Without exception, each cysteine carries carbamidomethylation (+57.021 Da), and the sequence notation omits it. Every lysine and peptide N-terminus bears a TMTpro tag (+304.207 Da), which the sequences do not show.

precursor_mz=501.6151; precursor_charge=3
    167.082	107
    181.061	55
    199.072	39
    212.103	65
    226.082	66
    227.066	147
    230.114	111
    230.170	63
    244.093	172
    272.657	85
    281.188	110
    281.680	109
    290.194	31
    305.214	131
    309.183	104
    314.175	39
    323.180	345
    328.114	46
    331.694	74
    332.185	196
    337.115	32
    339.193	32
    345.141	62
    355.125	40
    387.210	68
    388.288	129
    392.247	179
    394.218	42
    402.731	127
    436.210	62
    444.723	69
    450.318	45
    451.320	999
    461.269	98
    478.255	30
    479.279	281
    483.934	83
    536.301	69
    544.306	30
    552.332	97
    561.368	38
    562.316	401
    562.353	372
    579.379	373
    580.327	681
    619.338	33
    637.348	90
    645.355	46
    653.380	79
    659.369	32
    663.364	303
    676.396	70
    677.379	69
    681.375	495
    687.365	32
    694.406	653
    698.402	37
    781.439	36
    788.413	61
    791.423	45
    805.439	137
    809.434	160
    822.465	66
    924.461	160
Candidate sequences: {"SSTTQDQK": "confident, 99%"}
PTMs: only the fixed ones
Formula: C50[13C]14H109N13[15N]4O23
Matched intensity: 73%
From protein: Actin-binding protein WASF2 (Wasf2, Q8BH43)
Protein's organism: Mus musculus
Observed mass: 1501.823 Da
Peak identities: 212.103 -> internal TQ-18 | 230.114 -> internal TQ | 244.093 -> internal QD | 281.680 -> y2-17^2+ | 290.194 -> y2^2+ | 305.214 -> whole tag | 339.193 -> y3-17^2+ | 345.141 -> internal TQD | 392.247 -> b1 | 402.731 -> y4-18^2+ | 451.320 -> y1 | 461.269 -> b2-18 | 479.279 -> b2 | 552.332 -> a3 | 561.368 -> y2-18 | 562.316 -> b3-18 | 562.353 -> y2-17 | 579.379 -> y2 | 580.327 -> b3 | 653.380 -> a4 | 663.364 -> b4-18 | 676.396 -> y3-18 | 677.379 -> y3-17 | 681.375 -> b4 | 694.406 -> y3 | 781.439 -> a5 | 791.423 -> b5-18 | 805.439 -> y4-17 | 809.434 -> b5 | 822.465 -> y4 | 924.461 -> b6

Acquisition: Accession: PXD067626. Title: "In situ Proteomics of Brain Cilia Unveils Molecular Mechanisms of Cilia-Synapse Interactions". In terms of species, the sample is from Mus musculus. Sample details: extract: streptavidin-enriched biotinylated proteins; fraction: fraction 4. Cleaved with trypsin. MS2 fragmentation method: HCD.